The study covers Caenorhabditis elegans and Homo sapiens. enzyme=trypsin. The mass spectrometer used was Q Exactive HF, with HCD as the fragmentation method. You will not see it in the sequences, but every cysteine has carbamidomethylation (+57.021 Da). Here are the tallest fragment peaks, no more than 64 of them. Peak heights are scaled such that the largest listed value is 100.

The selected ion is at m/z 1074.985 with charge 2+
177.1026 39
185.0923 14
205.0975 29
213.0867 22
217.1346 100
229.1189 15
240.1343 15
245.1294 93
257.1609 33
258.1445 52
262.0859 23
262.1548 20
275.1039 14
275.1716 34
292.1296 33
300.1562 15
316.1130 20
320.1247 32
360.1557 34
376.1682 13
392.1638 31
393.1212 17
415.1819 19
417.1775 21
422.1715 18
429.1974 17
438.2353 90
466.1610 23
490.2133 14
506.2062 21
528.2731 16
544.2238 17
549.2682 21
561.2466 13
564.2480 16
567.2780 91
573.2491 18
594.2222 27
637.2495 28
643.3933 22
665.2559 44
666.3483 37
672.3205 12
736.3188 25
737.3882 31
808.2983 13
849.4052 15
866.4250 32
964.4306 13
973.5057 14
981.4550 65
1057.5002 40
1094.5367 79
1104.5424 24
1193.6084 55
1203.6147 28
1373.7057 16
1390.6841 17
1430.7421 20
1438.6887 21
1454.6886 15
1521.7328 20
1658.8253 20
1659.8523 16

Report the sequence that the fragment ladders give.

For the precursor at m/z 1074.985 in charge state 2+, the neutral mass is 2147.955 Da.

y-ion ladder, read starting at the C-terminus, from H2O plus a proton (19.018):
y2 275.1716: +256.1538 = possibly K + Q
y3 438.2353: +163.0637 = Y
y4 567.2780: +129.0427 = E
y5 666.3483: +99.0703 = V
y6 737.3882: +71.0399 = A
y7 866.4250: +129.0368 = E
y8 981.4550: +115.0300 = D
y9 1094.5367: +113.0817 = L/I
y10 1193.6084: +99.0717 = V
y12 1438.6887: +245.0803 = possibly M + N
Interval from the last y ion to the full peptide (MH+): 710.27 = an unread stretch

b series | from N-terminus | start H+ (1.007):
b2 205.0975: +204.0902 = possibly F + G
b3 320.1247: +115.0272 = D
b4 417.1775: +97.0528 = P
b5 564.2480: +147.0705 = F

The complement of y 1438.6887 lies 147.03 from b 564.2480: M(+15.99)

These steps get as far as [204.0902 Da]DPFM[Oxidation][245.0803 Da]VLDEAVEY[256.1538 Da], leaving the gaps open. L = Leu or Ile.

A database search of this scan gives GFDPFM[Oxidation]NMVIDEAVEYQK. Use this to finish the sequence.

- GF: calculated 204.090, observed 204.0902
- NM: calculated 245.083, observed 245.0803
- QK: calculated 256.154, observed 256.1538
Calculated mass 2147.954 Da; observed 2147.955 Da.

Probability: 85%
Also possible: GFDPFMNM[Oxidation]VIDEAVEYQK | 15%
Explained peaks (top candidate): 177.1026 (a2) | 185.0923 (internal-DP-28) | 205.0975 (b2) | 213.0867 (internal-DP) | 217.1346 (internal-PF-28) | 229.1189 (internal-ID) | 245.1294 (internal-PF) | 257.1609 (y2-18) | 258.1445 (y2-17) | 262.0859 (internal-M[Oxidation]N) | 275.1716 (y2) | 292.1296 (a3) | 300.1562 (internal-EAV) | 316.1130 (internal-DEA) | 320.1247 (b3) | 360.1557 (internal-FDP) | 392.1638 (internal-PFM[Oxidation]) | 415.1819 (internal-DEAV) | 417.1775 (b4) | 429.1974 (internal-IDEA) | 438.2353 (y3) | 506.2062 (internal-PFM[Oxidation]N) | 549.2682 (y4-18) | 564.2480 (b5) | 567.2780 (y4) | 637.2495 (internal-PFM[Oxidation]NM) | 666.3483 (y5) | 736.3188 (internal-PFM[Oxidation]NMV) | 737.3882 (y6) | 808.2983 (b7-17) | 849.4052 (y7-17) | 866.4250 (y7) | 964.4306 (y8-17) | 981.4550 (y8) | 1094.5367 (y9) | 1193.6084 (y10) | 1438.6887 (y12) | 1521.7328 (y13-64)